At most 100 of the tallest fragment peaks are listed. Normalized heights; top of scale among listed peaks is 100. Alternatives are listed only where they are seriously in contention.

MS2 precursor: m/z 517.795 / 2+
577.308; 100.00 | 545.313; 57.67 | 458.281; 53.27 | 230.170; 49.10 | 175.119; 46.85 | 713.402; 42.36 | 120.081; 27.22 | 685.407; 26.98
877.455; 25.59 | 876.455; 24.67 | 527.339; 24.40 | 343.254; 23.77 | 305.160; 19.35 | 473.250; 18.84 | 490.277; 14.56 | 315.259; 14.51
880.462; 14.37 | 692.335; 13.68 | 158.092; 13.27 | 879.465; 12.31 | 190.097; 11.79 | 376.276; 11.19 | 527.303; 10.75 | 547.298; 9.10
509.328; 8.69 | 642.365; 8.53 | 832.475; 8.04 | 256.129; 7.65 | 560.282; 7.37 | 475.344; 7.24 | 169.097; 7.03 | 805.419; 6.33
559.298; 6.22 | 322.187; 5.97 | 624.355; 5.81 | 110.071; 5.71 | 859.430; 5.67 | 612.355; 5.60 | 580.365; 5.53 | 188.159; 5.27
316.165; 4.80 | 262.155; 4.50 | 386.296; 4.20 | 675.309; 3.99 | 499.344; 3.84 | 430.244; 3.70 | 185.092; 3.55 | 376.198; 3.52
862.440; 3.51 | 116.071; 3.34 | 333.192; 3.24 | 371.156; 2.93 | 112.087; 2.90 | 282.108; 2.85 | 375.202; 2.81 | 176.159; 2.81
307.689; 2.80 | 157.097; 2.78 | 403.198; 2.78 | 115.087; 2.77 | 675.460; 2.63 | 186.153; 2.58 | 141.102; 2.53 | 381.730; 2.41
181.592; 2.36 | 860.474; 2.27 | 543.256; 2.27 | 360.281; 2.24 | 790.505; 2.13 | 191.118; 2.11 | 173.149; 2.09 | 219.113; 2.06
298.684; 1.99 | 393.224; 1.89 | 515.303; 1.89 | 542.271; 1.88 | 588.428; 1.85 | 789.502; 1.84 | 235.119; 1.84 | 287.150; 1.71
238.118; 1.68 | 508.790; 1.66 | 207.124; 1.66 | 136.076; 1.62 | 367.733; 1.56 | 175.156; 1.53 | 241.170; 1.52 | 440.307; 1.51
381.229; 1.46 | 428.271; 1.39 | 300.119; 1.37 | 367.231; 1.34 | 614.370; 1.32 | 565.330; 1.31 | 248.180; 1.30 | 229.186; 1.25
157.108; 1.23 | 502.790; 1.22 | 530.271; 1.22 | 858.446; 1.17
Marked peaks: 175.119 -> y(1) | 322.187 -> y(2) | 393.224 -> y(3) | 490.277 -> y(4) | 577.308 -> y(5) | 692.335 -> y(6) | 343.254 -> b(1) | 458.281 -> b(2) | 545.313 -> b(3) | 642.365 -> b(4) | 713.402 -> b(5) | 860.474 -> b(6) | 157.108 -> y(1)-H2O | 158.092 -> y(1)-NH3 | 305.160 -> y(2)-NH3 | 376.198 -> y(3)-NH3 | 473.250 -> y(4)-NH3 | 559.298 -> y(5)-H2O | 560.282 -> y(5)-NH3 | 675.309 -> y(6)-NH3 | 527.303 -> b(3)-H2O | 624.355 -> b(4)-H2O | 315.259 -> a(1) | 614.370 -> a(4) | 685.407 -> a(5) | 832.475 -> a(6) | 508.790 -> prec-H2O(2+) | 141.102 -> int PA-CO | 157.097 -> int SP-CO | 169.097 -> int PA | 185.092 -> int SP | 191.118 -> int AF-CO | 219.113 -> int AF | 238.118 -> int SPA-H2O | 256.129 -> int SPA | 282.108 -> int DSP-H2O | 300.119 -> int DSP | 316.165 -> int PAF | 371.156 -> int DSPA | 403.198 -> int SPAF | 112.087 -> imm(R-NH3) | 120.081 -> imm(F) | 230.170 -> whole tag
Ranked matches: {"(tmt)-LDSPAFR": 0.99}
Modifications: a TMT 6/10/11-plex tag on the N-terminus
Elemental formula: C44[13C]4H76N11[15N]O13
Monoisotopic mass: 1033.5759 Da
Intensity explained: 70%
Neutral mass: 1033.575 Da
Residues the ladder does not order: none

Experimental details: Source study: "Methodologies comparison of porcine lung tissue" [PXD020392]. Biological source: Sus scrofa domesticus. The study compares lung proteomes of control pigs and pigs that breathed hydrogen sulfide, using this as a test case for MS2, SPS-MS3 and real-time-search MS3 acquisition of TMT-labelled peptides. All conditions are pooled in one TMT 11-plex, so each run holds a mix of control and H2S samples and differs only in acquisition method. Proteolysis: trypsin. Run on Orbitrap Fusion Lumos, fragmented with HCD.